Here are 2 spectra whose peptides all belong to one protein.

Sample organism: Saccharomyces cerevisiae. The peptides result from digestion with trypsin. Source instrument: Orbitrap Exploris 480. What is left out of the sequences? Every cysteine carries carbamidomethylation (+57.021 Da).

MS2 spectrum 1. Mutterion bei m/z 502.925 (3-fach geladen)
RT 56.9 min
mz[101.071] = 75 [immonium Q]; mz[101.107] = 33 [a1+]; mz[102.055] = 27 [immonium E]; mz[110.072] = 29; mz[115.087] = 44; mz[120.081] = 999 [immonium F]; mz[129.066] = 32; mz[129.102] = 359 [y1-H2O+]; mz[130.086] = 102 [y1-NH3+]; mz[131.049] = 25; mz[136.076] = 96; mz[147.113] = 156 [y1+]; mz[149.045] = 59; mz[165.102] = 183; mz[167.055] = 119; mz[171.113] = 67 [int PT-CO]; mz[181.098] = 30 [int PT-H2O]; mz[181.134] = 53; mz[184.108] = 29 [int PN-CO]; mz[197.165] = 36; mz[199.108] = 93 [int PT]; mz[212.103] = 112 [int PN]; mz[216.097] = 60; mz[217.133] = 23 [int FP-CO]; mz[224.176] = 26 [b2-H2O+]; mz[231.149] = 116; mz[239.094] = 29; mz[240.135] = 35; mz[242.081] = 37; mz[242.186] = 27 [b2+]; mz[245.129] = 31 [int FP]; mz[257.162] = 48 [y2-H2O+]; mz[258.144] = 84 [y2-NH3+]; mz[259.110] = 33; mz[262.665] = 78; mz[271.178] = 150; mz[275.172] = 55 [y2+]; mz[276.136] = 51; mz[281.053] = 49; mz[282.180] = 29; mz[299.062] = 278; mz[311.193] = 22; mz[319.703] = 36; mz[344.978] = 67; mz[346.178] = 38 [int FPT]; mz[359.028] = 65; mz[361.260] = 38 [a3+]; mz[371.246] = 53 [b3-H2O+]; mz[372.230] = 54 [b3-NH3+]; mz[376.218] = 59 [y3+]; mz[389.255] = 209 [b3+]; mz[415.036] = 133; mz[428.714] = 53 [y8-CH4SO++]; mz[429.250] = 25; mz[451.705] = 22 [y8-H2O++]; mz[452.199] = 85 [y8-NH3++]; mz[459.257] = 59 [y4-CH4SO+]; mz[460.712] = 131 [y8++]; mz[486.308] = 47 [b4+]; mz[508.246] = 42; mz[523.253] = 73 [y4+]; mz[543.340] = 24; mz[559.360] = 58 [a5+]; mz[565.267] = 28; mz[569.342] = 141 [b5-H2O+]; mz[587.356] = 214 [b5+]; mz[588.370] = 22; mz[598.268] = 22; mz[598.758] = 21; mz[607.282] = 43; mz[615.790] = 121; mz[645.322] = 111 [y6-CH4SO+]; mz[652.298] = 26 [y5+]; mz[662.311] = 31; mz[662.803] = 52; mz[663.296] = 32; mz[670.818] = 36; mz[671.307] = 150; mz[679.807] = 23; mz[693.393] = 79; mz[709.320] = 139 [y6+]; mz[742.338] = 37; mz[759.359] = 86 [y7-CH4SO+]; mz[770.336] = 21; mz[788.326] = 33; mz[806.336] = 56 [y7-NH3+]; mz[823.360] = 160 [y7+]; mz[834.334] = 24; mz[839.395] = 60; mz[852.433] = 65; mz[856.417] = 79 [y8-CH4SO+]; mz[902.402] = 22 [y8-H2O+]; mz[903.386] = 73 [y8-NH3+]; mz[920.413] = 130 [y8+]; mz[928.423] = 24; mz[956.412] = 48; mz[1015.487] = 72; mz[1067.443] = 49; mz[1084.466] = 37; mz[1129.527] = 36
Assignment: KIFPTPNGEM(+15.99)TQK (prob. 99%)

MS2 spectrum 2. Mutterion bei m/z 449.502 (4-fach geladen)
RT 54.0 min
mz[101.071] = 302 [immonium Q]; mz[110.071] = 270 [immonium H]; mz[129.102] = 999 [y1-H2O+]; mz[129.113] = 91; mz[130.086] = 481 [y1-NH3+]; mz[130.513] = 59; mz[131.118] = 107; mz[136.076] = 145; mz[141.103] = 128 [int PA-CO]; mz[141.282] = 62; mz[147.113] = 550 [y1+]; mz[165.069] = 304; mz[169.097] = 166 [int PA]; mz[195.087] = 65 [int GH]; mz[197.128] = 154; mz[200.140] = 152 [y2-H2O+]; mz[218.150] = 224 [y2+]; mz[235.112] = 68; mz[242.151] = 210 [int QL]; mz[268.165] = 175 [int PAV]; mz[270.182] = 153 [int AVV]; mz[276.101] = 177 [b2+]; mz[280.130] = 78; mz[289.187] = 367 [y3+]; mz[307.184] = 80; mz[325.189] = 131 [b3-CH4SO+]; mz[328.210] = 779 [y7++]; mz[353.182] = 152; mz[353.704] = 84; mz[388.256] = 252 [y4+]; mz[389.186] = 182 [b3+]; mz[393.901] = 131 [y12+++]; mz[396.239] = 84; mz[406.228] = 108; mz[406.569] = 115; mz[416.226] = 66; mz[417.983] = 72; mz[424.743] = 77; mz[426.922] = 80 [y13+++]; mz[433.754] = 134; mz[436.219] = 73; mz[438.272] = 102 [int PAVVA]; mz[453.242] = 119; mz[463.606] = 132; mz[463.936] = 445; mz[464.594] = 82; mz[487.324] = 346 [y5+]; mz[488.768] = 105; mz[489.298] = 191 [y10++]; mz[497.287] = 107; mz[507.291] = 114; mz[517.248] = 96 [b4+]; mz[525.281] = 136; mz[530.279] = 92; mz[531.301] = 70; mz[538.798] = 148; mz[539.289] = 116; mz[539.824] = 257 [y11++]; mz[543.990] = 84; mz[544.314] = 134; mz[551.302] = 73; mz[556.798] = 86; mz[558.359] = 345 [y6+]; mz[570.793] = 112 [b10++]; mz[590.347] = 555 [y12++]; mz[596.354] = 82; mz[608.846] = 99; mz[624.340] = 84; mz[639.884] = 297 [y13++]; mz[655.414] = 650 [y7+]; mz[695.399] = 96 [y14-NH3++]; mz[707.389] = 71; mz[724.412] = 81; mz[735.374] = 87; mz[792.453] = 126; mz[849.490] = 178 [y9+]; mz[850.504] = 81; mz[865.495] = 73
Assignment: M(+15.99)QLQVTTKGHPAVVAAK (prob. 99%)

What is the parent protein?
Mitochondrial 2-oxodicarboxylate carrier 1 (ODC1, Q03028).

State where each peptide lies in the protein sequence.
MQLQVTTKGHPAVVAAK (39-55), KIFPTPNGEMTQK (111-123).

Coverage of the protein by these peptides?
The protein has 310 residues and they cover 30 of them (10%).